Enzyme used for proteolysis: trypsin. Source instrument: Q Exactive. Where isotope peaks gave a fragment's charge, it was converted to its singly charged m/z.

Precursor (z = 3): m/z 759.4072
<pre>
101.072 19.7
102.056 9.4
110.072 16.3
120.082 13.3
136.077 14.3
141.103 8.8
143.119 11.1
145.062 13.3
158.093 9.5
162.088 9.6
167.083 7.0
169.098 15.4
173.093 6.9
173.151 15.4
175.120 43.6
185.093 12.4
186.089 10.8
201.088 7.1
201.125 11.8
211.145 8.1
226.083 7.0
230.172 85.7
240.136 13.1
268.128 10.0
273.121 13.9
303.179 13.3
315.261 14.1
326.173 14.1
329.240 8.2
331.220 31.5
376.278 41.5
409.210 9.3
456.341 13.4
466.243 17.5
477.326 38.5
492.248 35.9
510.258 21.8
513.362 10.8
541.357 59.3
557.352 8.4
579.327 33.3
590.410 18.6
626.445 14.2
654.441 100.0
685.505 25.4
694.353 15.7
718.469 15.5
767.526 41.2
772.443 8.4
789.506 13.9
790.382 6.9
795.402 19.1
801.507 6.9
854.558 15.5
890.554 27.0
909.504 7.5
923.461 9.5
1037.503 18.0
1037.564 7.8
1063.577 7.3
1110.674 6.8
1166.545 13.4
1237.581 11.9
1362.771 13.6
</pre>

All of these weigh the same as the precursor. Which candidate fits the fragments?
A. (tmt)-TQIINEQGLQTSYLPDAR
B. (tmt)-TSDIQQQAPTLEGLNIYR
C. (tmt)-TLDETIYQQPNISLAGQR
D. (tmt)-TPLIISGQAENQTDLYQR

Choose D, (tmt)-TPLIISGQAENQTDLYQR. Totals of matched b and y ions: 2 for A, 2 for B, 3 for C and 16 for D.

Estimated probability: 99%
Ions assigned: 101.072 immonium Q; 102.056 immonium E; 136.077 immonium Y; 145.062 int SG; 158.093 y1-NH3; 173.093 int AE-CO; 175.120 y1; 186.089 int GQ; 201.088 int AE; 201.125 int IS; 211.145 int PL; 230.172 whole tag; 273.121 int SGQ; 303.179 y2; 331.220 b1; 466.243 y3; 513.362 a3; 541.357 b3; 579.327 y4; 626.445 a4; 654.441 b4; 694.353 y5; 767.526 b5; 795.402 y6; 854.558 b6; 923.461 y7; 1037.503 y8; 1110.674 b9; 1166.545 y9; 1237.581 y10